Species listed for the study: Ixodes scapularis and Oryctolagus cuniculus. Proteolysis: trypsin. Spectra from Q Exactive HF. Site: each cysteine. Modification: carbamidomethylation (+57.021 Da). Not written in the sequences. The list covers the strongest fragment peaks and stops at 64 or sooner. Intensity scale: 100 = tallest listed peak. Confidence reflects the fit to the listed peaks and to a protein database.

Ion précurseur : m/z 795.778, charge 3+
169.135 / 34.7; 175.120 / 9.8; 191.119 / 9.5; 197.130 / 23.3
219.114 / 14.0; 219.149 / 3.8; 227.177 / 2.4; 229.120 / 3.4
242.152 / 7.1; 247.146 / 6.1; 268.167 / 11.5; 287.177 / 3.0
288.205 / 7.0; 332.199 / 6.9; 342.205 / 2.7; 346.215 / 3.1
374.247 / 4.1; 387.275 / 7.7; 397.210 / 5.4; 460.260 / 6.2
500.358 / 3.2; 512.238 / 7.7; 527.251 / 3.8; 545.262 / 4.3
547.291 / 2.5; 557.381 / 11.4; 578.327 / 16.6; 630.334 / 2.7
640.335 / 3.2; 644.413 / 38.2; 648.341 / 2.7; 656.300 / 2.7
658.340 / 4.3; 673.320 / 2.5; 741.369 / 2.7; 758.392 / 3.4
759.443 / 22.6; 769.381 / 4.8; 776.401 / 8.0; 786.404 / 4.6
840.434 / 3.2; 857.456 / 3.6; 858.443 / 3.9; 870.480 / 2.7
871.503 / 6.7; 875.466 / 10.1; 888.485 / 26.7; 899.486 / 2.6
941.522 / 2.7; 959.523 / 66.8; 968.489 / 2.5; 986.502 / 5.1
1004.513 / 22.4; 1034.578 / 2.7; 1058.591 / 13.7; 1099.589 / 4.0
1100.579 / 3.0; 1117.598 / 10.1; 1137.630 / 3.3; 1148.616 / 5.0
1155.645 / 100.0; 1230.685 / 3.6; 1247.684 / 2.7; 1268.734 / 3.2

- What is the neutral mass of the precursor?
  2384.312 Da, where the mass equals 3 times (m/z − 1.00728).

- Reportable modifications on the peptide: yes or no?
  None.

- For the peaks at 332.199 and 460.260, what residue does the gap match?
  gap=128.061; residue=glutamine (Q); residue mass=128.059

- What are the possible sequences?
  AFIQSTQVELLPVAEDSGLVLR - very strong

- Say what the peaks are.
  175.12	y1+
288.21	y2+
387.28	y3+
500.36	y4+
557.38	y5+
644.41	y6+
759.44	y7+
888.49	y8+
959.52	y9+
1058.59	y10+
1155.65	y11+
578.33	y11++
1268.73	y12+
219.11	b2+
332.20	b3+
460.26	b4+
547.29	b5+
648.34	b6+
776.40	b7+
875.47	b8+
1004.51	b9+
1117.60	b10+
1230.69	b11+
870.48	y8-H2O+
1137.63	y11-H2O+
630.33	b6-H2O+
758.39	b7-H2O+
857.46	b8-H2O+
858.44	b8-NH3+
986.50	b9-H2O+
1099.59	b10-H2O+
1100.58	b10-NH3+
191.12	a2+
169.14	int PV-CO
197.13	int PV
227.18	int LL
229.12	int VE
242.15	int IQ
268.17	int PVA
342.21	int VEL
397.21	int PVAE
512.24	int PVAED

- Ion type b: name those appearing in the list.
  b2, b3, b4, b5, b6, b7, b8, b9, b10 and b11.